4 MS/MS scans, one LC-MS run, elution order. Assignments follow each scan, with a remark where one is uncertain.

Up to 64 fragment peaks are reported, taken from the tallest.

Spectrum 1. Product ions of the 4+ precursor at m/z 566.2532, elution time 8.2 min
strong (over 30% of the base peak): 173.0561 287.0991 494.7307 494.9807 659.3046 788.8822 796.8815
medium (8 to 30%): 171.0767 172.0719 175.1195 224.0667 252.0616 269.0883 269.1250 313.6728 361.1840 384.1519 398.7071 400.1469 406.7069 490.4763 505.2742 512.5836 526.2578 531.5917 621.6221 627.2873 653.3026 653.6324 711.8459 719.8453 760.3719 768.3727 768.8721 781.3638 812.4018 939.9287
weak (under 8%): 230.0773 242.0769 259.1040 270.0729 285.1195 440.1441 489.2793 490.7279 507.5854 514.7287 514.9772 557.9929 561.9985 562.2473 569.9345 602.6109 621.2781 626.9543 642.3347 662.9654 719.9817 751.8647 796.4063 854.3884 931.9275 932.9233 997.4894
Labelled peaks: 175.1195: y1+ +R; 361.1840: y3+ +GE; 489.2793: y4+ +K; 313.6728: y5++ +H; 796.4063: y7+ +P[Oxidation]G; 398.7071: y7++; 711.8459: y13++; 760.3719: y14++ +P; 788.8822: y15++ +G; 526.2578: y15+++; 602.6109: y17+++ +ND; 931.9275: y18++ +G; 621.6221: y18+++; 659.3046: y19+++ +P[Oxidation]; 494.7307: y19++++; 173.0561: b2+ +DG; 287.0991: b3+ +N; 400.1469: b4+ +P[Oxidation]; 751.8647: y14-NH3++; 269.0883: b3-H2O+; 270.0729: b3-NH3+; 440.1441: b5-NH3+; 259.1040: a3+; 561.9985: parent-NH3++++; 171.0767: internal P[Oxidation]G; 172.0719: internal GN; 230.0773: internal ND; 285.1195: internal GNP[Oxidation]; 384.1519: internal NDGP; 627.2873: internal P[Oxidation]GRDGQ; 494.9807: y19++++ isotope; 562.2473: parent-NH3++++ isotope
Ranking: {"DGNP[Oxidation]GNDGPP[Oxidation]GRDGQP[Oxidation]GHKGER": "50%", "DGNPGNDGP[Oxidation]P[Oxidation]GRDGQP[Oxidation]GHKGER": "10%", "DGNPGNDGPP[Oxidation]GRDGQP[Oxidation]GH[Oxidation]KGER": "5%", "something unlisted": "35%"}
The doubt is over which residue is modified.
Precursor neutral mass: 2260.984 Da

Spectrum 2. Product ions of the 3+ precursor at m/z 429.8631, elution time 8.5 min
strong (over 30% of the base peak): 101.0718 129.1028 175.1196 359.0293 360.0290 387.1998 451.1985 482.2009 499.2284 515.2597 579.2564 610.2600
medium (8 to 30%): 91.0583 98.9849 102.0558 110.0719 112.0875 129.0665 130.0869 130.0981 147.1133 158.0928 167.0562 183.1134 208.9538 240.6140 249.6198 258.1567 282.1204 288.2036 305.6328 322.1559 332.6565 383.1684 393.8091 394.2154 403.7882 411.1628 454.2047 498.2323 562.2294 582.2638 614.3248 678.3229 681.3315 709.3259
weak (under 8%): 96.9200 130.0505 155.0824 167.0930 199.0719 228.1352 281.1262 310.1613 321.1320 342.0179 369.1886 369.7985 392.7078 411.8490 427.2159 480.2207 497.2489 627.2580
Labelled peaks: 175.1196: y1+ +R; 322.1559: y2+ +M[Oxidation]; 451.1985: y3+ +E; 579.2564: y4+ +Q; 678.3229: y5+ +V; 282.1204: b2+ +SH[Carbamidomethyl]; 411.1628: b3+ +E; 482.2009: b4+ +A; 610.2600: b5+ +Q; 305.6328: b5++; 709.3259: b6+ +V; 158.0928: y1-NH3+; 258.1567: y2-CH4SO+; 387.1998: y3-CH4SO+; 515.2597: y4-CH4SO+; 562.2294: y4-NH3+; 281.1262: y4-H2O++; 614.3248: y5-CH4SO+; 383.1684: a3+; 454.2047: a4+; 582.2638: a5+; 681.3315: a6+; 101.0718: Imm-Q; 102.0558: Imm-E; 110.0719: Imm-H; 112.0875: Imm-R-NH3
Ranking: {"SH[Carbamidomethyl]EAQVQEM[Oxidation]R": "55%", "[Carbamidomethyl]-SHEAQVQEM[Oxidation]R": "20%", "something unlisted": "25%"}
The doubt is over which residue is modified.
Precursor neutral mass: 1286.567 Da

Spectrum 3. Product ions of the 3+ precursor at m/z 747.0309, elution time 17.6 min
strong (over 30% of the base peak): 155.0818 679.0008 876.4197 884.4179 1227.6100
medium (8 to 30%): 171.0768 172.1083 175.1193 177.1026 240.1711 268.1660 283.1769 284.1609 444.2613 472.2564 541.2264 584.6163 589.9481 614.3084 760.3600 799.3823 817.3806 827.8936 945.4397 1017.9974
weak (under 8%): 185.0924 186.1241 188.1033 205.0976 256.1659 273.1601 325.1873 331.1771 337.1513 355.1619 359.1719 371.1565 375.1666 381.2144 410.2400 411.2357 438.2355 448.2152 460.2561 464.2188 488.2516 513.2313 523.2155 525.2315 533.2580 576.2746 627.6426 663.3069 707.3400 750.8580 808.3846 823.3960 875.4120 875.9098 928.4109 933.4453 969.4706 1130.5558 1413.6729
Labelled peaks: 175.1193: y1+ +R; 448.2152: y4+ +SGE; 576.2746: y6+ +GA; 663.3069: y7+ +S; 760.3600: y8+ +P; 817.3806: y9+ +G; 945.4397: y10+ +Q; 1130.5558: y12+ +GK; 1227.6100: y13+ +P; 614.3084: y13++; 1413.6729: y15+ +GE; 707.3400: y15++; 750.8580: y16++ +S; 799.3823: y17++ +P; 827.8936: y18++ +G; 884.4179: y19++ +P[Oxidation]; 969.4706: y21++ +GL; 1017.9974: y22++ +P; 679.0008: y22+++; 205.0976: b2+ +GF; 359.1719: b4+ +PG; 472.2564: b5+ +L; 928.4109: y10-NH3+; 464.2188: y10-H2O++; 875.4120: y19-H2O++; 875.9098: y19-NH3++; 823.3960: b18-H2O++; 177.1026: a2+; 331.1771: a4+; 444.2613: a5+; 155.0818: internal PG; 171.0768: internal P[Oxidation]G; 185.0924: internal PS; 186.1241: internal GK; 268.1660: internal PGL; 283.1769: internal PGK; 284.1609: internal GLP[Oxidation]; 355.1619: internal P[Oxidation]GPS; 371.1565: internal PSGE; 381.2144: internal PGLP[Oxidation]; 411.2357: internal PGKQ; 438.2355: internal PGLP[Oxidation]G; 525.2315: internal PSGEPG; 541.2264: internal P[Oxidation]GPSGE
Ranking: {"GFPGLP[Oxidation]GPSGEPGKQGPSGASGER": "70%", "something unlisted": "30%"}
Precursor neutral mass: 2238.071 Da

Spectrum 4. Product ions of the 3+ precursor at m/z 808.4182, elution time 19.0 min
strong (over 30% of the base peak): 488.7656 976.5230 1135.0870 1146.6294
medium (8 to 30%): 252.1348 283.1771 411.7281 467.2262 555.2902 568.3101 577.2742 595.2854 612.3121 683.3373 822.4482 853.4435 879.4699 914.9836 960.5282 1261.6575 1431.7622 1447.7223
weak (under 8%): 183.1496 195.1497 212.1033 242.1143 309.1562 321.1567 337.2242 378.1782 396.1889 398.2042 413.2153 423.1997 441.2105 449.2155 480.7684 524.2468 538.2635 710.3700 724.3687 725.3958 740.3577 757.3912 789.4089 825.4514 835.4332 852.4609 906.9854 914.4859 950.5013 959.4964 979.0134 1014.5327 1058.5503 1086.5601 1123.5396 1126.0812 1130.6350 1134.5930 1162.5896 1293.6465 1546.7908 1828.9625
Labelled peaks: nothing assigned
Ranking: unknown
Precursor neutral mass: 2422.233 Da

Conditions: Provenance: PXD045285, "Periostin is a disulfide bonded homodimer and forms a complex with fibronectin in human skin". Sample: Homo sapiens. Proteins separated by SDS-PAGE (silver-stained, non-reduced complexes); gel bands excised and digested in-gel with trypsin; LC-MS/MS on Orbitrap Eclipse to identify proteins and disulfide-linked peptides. Experimental condition: material: skin; fraction: lower gel band. The digesting enzyme was trypsin. For these measurements the instrument was Orbitrap Eclipse and fragmentation was done by HCD.